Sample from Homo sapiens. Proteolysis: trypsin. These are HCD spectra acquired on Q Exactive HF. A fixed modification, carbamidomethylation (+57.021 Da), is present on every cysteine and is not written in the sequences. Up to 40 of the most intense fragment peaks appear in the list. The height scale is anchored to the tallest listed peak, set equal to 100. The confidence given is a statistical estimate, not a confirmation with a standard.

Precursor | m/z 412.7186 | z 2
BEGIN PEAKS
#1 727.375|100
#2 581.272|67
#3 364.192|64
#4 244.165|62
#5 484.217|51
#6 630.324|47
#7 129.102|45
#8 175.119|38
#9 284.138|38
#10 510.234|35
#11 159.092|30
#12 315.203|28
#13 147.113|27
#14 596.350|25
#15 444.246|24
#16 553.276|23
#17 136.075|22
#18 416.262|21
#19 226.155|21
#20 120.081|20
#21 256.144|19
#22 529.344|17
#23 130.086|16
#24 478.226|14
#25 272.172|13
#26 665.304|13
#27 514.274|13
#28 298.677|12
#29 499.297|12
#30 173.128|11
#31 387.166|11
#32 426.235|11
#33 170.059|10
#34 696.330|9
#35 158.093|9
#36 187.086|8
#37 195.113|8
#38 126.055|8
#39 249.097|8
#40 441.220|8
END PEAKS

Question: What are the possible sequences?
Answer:
  PPWEAPK (prob. 99%)

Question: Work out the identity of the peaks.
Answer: 147.113: y1; 244.165: y2; 315.203: y3; 444.246: y4; 630.324: y5; 727.375: y6; 364.192: y6^2; 195.113: b2; 510.234: b4; 581.272: b5; 129.102: y1-H2O; 130.086: y1-NH3; 226.155: y2-H2O; 426.235: y4-H2O; 553.276: a5; 256.144: internal PW-CO; 284.138: internal PW; 387.166: internal WEA; 484.217: internal PWEA; 159.092: imm. W

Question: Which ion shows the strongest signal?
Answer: m/z 727.375 = y6; the last 6 residues (PWEAPK), charge 1+.

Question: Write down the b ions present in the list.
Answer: b2, b4 and b5.

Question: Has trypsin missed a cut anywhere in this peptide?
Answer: No.

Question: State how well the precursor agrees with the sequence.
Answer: Using the theoretical m/z of 412.7187, one obtains an error of -0.2 ppm.